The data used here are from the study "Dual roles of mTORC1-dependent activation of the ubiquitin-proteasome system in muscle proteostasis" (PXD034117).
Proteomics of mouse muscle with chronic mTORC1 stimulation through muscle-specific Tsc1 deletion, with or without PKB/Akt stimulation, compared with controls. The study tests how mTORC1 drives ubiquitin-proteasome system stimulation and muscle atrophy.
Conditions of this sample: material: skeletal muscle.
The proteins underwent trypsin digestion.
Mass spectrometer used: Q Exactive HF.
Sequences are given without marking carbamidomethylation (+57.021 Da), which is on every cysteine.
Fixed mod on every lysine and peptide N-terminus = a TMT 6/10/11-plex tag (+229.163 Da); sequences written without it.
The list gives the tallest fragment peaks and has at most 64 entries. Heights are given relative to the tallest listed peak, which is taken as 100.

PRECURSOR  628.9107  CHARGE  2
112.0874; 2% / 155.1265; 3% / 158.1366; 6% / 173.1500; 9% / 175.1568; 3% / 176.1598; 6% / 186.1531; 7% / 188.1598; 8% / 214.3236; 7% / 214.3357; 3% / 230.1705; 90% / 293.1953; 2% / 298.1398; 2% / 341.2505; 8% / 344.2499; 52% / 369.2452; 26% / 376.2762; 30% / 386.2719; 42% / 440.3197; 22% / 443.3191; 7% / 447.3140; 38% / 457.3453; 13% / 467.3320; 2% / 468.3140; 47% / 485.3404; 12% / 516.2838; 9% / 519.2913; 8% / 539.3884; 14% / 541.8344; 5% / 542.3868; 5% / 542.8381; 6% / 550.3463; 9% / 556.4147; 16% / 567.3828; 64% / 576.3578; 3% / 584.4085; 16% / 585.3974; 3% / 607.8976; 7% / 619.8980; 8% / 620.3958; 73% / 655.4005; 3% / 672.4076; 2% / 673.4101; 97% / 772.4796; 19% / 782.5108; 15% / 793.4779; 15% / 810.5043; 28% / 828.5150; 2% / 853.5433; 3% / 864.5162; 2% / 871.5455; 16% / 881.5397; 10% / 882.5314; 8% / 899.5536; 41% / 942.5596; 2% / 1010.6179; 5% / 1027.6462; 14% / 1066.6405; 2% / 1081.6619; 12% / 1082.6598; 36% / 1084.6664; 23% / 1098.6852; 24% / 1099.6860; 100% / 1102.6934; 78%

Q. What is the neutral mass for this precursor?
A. Mass (neutral) 1255.807 Da, computed as (m/z − 1.00728) × 2.

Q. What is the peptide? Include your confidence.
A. RVVPEAK (99%)

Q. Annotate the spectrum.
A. {"376.2762": "y(1)", "447.3140": "y(2)", "576.3578": "y(3)", "673.4101": "y(4)", "772.4796": "y(5)", "871.5455": "y(6)", "386.2719": "b(1)", "485.3404": "b(2)", "584.4085": "b(3)", "810.5043": "b(5)", "881.5397": "b(6)", "655.4005": "y(4)-H2O", "853.5433": "y(6)-H2O", "467.3320": "b(2)-H2O", "468.3140": "b(2)-NH3", "567.3828": "b(3)-NH3", "793.4779": "b(5)-NH3", "864.5162": "b(6)-NH3", "457.3453": "a(2)", "556.4147": "a(3)", "782.5108": "a(5)", "619.8980": "prec-H2O++", "620.3958": "prec-NH3++", "298.1398": "int(PEA)", "112.0874": "imm. R-NH3", "230.1705": "intact tag"}

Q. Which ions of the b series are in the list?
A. b1, b2, b3, b5 and b6.

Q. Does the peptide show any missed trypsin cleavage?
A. The chain stayed uncut after R1, which makes 1.